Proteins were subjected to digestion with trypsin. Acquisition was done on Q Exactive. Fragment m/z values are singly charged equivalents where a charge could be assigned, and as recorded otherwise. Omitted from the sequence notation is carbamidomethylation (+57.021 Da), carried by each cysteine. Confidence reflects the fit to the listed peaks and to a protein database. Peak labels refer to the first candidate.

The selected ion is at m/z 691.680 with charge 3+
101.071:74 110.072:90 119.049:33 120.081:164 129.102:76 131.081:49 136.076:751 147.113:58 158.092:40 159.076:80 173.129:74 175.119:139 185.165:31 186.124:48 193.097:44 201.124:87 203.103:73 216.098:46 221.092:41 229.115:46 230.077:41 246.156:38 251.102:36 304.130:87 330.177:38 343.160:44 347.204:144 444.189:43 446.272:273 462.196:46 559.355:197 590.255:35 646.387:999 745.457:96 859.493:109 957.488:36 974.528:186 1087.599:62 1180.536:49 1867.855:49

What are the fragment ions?
y1 +R: 175.119
y2 +A: 246.156
y3 +T: 347.204
y4 +V: 446.272
y5 +L: 559.355
y6 +S: 646.387
y7 +V: 745.457
y8 +N: 859.493
y9 +D: 974.528
b2 +GT: 159.076
y1-NH3: 158.092
y3-NH3: 330.177
b3-H2O: 304.130
b5-H2O: 462.196
b6-H2O: 590.255
a2: 131.081
internal SL-CO: 173.129
internal GY-CO: 193.097
internal SL: 201.124
internal QS: 216.098
internal GY: 221.092
internal DN: 230.077
internal YS: 251.102
internal LDN: 343.160
imm(Q): 101.071
imm(Y): 136.076

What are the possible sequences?
1. GTYSAQSAGYLDNVSLVTAR (confidence 99%)

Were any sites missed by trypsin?
There are none.